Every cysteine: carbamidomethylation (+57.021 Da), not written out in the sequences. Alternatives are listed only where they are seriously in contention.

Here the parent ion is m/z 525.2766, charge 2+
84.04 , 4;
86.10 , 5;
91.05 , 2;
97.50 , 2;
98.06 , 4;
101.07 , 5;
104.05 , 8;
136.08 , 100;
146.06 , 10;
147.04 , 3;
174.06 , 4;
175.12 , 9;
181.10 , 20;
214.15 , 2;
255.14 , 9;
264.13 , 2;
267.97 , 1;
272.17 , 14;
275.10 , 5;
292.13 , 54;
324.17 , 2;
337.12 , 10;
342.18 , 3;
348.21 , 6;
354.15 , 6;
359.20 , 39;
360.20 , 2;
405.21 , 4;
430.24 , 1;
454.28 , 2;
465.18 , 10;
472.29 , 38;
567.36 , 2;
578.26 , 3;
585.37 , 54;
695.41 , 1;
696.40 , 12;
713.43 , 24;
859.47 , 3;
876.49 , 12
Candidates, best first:
  [Acetyl]-MYQLLSPR	99%
Monoisotopic mass: 1048.5376 Da
Mass error: +1.0 ppm
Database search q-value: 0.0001
Measured neutral mass: 1048.539 Da
Residues the ladder does not order: none
Interpreted peaks:
84.04 → imm(Q-NH3)
86.10 → imm(L/I)
101.07 → imm(Q)
104.05 → imm(M)
136.08 → imm(Y)
146.06 → a1
174.06 → b1
175.12 → y1
255.14 → y2-NH3
264.13 → YQ-CO internal
272.17 → y2
292.13 → YQ internal
337.12 → b2
342.18 → y3-NH3
348.21 → y6-H2O++
359.20 → y3
405.21 → YQL internal
430.24 → y7-NH3++
454.28 → y4-H2O
465.18 → b3
472.29 → y4
567.36 → y5-H2O
578.26 → b4
585.37 → y5
695.41 → y6-H2O
696.40 → y6-NH3
713.43 → y6
859.47 → y7-NH3
876.49 → y7

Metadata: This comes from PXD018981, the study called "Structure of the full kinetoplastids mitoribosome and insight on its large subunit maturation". Organisms in this study: Leishmania tarentolae and Trypanosoma cruzi cruzi. Digestion protease: trypsin. The instrument in this experiment was Q Exactive.